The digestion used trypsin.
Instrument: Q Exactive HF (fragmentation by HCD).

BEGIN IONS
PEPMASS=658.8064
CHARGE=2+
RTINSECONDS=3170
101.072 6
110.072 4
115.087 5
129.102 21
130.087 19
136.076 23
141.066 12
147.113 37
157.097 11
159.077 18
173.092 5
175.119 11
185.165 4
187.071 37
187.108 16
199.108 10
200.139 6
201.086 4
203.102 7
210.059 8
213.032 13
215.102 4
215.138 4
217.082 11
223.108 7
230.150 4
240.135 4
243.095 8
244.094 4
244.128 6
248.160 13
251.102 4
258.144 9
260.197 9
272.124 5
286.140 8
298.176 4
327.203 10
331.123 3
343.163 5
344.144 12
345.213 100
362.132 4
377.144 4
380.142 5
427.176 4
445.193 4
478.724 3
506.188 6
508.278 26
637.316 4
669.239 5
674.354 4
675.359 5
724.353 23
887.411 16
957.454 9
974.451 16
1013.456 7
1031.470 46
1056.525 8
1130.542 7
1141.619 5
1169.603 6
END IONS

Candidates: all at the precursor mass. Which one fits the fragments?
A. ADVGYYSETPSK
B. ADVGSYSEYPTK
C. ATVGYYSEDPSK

Option: B; peptide: ADVGSYSEYPTK. The matched b and y ions number 7 for A, 13 for B and 2 for C.

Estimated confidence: 0.99
Peak identities:
y3 345.213
y9 1031.470
y1 147.113
b2 187.071
y4 508.278
y6 724.353
Y immonium 136.076
y1-H2O 129.102
y1-NH3 130.087
a2 159.077
y8 974.451
internal DV-CO 187.108
y7 887.411
y2 248.160
internal VG 157.097
internal SE 217.082
internal PT 199.108
y3-H2O 327.203
a3 258.144
b3 286.140
y10 1130.542
internal SY-CO 223.108
y9-H2O 1013.456
internal VGS 244.128
internal DVG 272.124
b4 343.163
internal DV 215.102
internal SY 251.102
y2-H2O 230.150
y5 637.316
y8-H2O++ 478.724